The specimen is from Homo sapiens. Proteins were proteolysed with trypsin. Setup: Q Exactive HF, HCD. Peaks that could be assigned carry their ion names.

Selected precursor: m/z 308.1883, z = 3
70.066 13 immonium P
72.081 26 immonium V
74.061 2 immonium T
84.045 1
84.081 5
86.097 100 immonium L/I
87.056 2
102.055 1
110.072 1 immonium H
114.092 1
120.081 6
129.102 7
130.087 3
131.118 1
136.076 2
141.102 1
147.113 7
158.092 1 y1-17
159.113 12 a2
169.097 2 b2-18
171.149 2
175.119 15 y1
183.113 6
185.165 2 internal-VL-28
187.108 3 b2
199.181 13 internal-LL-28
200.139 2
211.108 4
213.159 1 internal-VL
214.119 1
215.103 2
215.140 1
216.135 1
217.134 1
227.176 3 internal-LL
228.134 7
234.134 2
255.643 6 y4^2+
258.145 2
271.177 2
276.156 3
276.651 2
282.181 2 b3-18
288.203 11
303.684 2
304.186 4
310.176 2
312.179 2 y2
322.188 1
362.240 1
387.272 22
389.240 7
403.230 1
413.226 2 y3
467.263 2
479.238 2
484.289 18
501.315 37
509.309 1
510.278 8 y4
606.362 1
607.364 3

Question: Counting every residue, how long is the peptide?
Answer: 8 residues long.

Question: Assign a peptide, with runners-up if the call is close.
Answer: SVLLPTHR
Probability correct: 99%

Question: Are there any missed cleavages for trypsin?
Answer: No, none.